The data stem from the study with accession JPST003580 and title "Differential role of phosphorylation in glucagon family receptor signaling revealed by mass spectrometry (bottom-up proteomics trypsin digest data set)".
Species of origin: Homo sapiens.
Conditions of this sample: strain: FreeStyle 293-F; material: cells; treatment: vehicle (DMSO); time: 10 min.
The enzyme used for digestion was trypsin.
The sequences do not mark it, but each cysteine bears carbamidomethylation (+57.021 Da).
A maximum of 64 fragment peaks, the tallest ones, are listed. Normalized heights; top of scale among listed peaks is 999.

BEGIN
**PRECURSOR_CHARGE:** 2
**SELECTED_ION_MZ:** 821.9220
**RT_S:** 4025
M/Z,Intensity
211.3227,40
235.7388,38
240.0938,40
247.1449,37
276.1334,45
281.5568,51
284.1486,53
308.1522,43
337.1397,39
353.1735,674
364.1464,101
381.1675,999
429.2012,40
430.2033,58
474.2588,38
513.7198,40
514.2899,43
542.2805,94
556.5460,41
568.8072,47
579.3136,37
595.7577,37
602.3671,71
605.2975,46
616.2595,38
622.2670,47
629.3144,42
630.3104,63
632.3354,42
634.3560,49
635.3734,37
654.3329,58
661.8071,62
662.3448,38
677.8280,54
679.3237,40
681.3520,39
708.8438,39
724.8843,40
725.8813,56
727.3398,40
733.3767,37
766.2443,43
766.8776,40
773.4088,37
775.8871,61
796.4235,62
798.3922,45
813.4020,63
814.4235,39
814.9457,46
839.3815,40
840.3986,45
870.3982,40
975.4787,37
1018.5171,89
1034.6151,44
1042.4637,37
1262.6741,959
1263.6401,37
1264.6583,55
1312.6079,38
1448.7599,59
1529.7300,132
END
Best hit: no confident match
Neutral mass: 1641.829 Da